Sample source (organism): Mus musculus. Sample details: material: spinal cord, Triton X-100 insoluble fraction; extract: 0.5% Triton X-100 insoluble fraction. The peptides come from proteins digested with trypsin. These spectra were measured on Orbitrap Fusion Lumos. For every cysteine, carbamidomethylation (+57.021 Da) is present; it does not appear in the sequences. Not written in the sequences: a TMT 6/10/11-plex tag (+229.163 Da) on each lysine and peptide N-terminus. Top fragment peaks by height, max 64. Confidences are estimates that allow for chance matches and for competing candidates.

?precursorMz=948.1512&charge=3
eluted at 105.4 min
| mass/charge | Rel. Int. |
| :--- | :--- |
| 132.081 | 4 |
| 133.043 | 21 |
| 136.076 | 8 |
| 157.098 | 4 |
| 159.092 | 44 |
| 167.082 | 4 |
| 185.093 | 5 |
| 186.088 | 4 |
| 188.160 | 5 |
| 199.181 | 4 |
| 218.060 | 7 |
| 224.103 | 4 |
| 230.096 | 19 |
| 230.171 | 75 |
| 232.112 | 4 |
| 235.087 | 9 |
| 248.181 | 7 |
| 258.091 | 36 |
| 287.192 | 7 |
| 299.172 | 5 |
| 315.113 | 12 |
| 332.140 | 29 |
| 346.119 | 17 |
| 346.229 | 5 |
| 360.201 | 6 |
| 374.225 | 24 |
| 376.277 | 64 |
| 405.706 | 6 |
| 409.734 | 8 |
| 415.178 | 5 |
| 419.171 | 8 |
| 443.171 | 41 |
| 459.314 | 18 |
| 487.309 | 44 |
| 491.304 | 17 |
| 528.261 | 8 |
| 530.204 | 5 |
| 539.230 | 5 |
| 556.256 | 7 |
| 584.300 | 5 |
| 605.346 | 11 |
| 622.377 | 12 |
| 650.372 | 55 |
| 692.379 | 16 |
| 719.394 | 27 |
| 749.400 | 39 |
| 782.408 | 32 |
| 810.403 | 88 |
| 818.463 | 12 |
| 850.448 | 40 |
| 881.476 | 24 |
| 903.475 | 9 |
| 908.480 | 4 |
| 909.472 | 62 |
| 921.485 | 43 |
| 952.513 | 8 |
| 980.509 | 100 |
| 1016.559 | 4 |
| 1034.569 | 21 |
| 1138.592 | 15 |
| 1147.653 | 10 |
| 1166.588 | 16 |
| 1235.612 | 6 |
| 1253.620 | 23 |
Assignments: {"Imm-C(cam)": 133.043, "Imm-Y": 136.076, "int(SP-CO)": 157.098, "Imm-W": 159.092, "int(SP-H2O)": 167.082, "int(SP)": 185.093, "int(GQ)": 186.088, "int(CG)": 218.060, "int(PC-CO)": 230.096, "whole tag": 230.171, "int(PC)": 258.091, "b1": 287.192, "int(GQL)": 299.172, "int(PCG)": 315.113, "int(CGQ)": 346.119, "a2": 346.229, "b2": 374.225, "y1": 376.277, "int(PCGQ)": 443.171, "a3": 459.314, "b3": 487.309, "y2": 491.304, "int(PCGQL)": 556.256, "y3": 605.346, "a4": 622.377, "b4": 650.372, "y4": 692.379, "y5": 749.400, "a5": 782.408, "b5": 810.403, "y6": 850.448, "a6": 881.476, "y7-H2O": 903.475, "b6": 909.472, "y7": 921.485, "a7": 952.513, "b7": 980.509, "y8-H2O": 1016.559, "y8": 1034.569, "a8": 1138.592, "y9": 1147.653, "b8": 1166.588, "b9-H2O": 1235.612, "b9": 1253.620}
First choice: GSIYCVAWSPCGQLLATGSNDK (firm, 99%)
Modified residues: only the fixed ones
Molecular formula: C118[13C]8H198N30[15N]2O38S2
Share of listed intensity explained: 87%
Bond coverage: 18 of 21
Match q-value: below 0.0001
Measured neutral mass: 2841.432 Da
Residues the ladder does not order: P10-Q13